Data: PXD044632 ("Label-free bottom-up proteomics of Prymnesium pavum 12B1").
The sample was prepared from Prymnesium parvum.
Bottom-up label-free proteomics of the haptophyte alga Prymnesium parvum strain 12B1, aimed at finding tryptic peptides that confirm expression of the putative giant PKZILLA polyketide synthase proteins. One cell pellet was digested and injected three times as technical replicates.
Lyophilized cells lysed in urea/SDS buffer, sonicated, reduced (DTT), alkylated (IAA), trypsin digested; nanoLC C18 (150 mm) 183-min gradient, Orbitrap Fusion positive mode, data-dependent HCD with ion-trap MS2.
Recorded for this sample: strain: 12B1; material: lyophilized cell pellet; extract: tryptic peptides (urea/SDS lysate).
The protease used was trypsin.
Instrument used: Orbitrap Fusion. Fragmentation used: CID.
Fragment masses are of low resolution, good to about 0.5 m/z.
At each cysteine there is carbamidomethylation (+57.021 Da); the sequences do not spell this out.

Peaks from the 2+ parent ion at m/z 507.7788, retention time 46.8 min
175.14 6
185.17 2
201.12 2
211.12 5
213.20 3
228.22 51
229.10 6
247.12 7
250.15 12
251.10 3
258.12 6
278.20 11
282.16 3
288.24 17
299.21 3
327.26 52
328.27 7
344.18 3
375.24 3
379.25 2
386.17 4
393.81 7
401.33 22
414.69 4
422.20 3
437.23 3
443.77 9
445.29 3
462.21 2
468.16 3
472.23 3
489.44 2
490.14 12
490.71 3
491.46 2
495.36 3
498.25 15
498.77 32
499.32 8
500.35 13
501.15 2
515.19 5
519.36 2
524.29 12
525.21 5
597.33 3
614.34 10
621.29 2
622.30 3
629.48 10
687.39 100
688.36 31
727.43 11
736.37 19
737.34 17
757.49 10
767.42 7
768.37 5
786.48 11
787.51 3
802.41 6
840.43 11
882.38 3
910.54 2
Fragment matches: {"175.14": "y1+", "258.12": "b3+", "288.24": "y2+", "379.25": "y6++", "386.17": "b4+", "401.33": "y3+", "443.77": "y7++", "498.25": "b5-NH3+", "498.77": "precursor-H2O++", "500.35": "y4+", "501.15": "y4+ iso1", "515.19": "b5+", "597.33": "b6-NH3+", "614.34": "b6+", "629.48": "y5+", "727.43": "b7+", "757.49": "y6+", "840.43": "b8+"}
Best candidate: GAEQEVILR (prob. 99%)
Monoisotopic mass: 1013.5506 Da | Share of listed intensity explained: 29% | Neutral mass: 1013.543 Da | Residues the ladder does not order: G1-A2